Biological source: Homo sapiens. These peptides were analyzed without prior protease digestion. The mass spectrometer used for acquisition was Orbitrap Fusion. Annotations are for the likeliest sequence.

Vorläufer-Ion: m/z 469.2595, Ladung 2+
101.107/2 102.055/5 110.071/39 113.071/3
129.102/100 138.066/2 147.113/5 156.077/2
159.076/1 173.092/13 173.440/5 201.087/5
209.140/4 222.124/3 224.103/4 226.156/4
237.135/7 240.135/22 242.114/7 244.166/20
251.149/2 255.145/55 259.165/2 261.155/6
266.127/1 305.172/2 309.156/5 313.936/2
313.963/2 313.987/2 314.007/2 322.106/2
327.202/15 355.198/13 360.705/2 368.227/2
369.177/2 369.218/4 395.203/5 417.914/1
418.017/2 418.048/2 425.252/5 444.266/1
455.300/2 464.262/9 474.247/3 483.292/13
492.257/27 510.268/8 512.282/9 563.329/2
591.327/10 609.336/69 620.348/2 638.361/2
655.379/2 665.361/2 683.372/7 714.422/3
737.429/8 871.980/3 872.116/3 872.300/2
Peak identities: 101.107 = imm. K, 102.055 = imm. E, 110.071 = imm. H, 173.092 = a2, 201.087 = b2, 224.103 = int. PSG-H2O, 226.156 = int. KP, 237.135 = y2-H2O, 242.114 = int. PSG, 251.149 = int. IH, 255.145 = y2, 305.172 = y6^2, 355.198 = int. EKP, 360.705 = y7-NH3^2, 368.227 = y3, 369.218 = y7^2, 395.203 = int. SGIH, 425.252 = y4, 492.257 = int. PSGIH, 512.282 = y5, 591.327 = y6-H2O, 609.336 = y6, 655.379 = a7, 665.361 = b7-H2O, 683.372 = b7, 737.429 = y7
Best candidate: AEKPSGIHV (very strong)
Modifications: none | Molecular formula: C41H68N12O13 | Monoisotopic mass: 936.5029 Da | Mass error: +1.7 ppm | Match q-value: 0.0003 | From protein: DBH-like monooxygenase protein 1 (MOXD1, Q6UVY6) | Location: 375-383 | Taxon: Homo sapiens